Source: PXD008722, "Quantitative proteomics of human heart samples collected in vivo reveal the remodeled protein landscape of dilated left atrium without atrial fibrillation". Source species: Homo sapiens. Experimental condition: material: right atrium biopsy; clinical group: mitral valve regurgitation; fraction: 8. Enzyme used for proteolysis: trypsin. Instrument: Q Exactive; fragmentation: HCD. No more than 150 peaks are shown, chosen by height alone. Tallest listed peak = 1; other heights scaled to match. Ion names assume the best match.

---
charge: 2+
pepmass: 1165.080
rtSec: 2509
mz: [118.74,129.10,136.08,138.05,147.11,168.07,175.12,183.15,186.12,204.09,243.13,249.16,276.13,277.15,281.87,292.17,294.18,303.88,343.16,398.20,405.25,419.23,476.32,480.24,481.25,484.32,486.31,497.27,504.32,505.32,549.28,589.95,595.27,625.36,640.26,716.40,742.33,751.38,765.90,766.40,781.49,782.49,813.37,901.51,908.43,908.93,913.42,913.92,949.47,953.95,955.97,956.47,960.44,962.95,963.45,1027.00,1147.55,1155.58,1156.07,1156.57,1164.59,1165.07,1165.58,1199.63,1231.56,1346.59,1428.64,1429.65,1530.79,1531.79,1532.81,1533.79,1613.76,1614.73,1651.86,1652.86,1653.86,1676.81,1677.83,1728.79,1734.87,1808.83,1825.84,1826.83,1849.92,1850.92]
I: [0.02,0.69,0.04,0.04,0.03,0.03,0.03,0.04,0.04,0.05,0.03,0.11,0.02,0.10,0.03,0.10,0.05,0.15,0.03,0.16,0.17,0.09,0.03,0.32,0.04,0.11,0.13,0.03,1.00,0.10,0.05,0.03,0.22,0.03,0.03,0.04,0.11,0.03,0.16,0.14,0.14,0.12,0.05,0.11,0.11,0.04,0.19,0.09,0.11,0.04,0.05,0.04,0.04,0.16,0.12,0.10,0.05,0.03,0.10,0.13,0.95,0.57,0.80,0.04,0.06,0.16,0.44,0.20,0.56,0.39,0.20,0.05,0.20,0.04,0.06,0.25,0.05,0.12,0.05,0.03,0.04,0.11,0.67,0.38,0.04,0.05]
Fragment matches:
504.32 b4
1165.58 precursor++ iso1
129.10 y1-H2O
1825.84 y16
1165.07 precursor++
1428.64 y12
1826.83 y16 iso1
480.24 y4
595.27 y5
1429.65 y12 iso1
1613.76 y14
913.42 y16++
405.25 b3
398.20 int. PDGK
962.95 y17++
486.31 b4-H2O
1156.57 precursor-H2O++ iso1
963.45 y17++ iso1
1808.83 y16-NH3
249.16 a2
742.33 y6
901.51 b8
1156.07 precursor-H2O++
277.15 b2
1027.00 y18++
292.17 int. YK
505.32 b4 iso1
913.92 y16++ iso1
813.37 y7
294.18 y2
1850.92 b16 iso1
1734.87 b15
481.25 y4 iso1
186.12 int. GK
1849.92 b16
136.08 imm(Y)
960.44 y8
953.95 y17-H2O++
716.40 b6
1728.79 y15
476.32 a4
147.11 y1
276.13 int. QF
Likeliest peptide: LYKVPDGKPENQFAFN(deam)GEFK
Confidence in the match: high
PTMs: deamidation on N16
Molecular formula: C109H157N25O32
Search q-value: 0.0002
Protein: Inorganic pyrophosphatase 2, mitochondrial (PPA2, Q9H2U2)
Position in protein: 240-259
Observed mass: 2328.145 Da
Order not fixed by the main ion series: L1-Y2, G7-K8, P9-Q12, G17-E18